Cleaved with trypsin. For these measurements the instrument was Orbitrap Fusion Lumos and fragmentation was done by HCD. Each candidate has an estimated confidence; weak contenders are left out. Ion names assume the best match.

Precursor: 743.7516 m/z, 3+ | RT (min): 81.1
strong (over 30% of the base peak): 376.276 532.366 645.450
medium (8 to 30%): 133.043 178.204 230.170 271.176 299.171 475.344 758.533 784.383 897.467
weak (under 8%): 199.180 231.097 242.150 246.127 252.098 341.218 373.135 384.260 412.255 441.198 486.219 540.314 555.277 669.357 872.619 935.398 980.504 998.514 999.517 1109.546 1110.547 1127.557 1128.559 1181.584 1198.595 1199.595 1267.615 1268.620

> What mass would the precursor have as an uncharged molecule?
From (m/z − 1.00728) × 3 we get 2228.233 Da.

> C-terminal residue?
It is lysine (K).

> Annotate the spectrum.
376.28 → y1 +K[TMT6plex]
475.34 → y2 +V
532.37 → y3 +G
645.45 → y4 +L
758.53 → y5 +I
299.17 → b4
412.26 → b5 +L
540.31 → b6 +Q
669.36 → b7 +E
784.38 → b8 +D
897.47 → b9 +I
998.51 → b10 +T
1127.56 → b11 +E
1198.60 → b12 +A
980.50 → b10-18
1109.55 → b11-18
271.18 → a4
384.26 → a5
231.10 → int TE
242.15 → int LQ
341.22 → int GGIL
373.14 → int QED
486.22 → int LQED
133.04 → imm(C(cam))
230.17 → tag ion
999.52 → b10 iso1
1110.55 → b11-18 iso1
1128.56 → b11 iso1
1199.60 → b12 iso1

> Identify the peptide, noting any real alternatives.
AGGILQEDITEAC[Carbamidomethyl]LILGVK[TMT6plex] - secure, 99%

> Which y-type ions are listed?
y1, y2, y3, y4 and y5.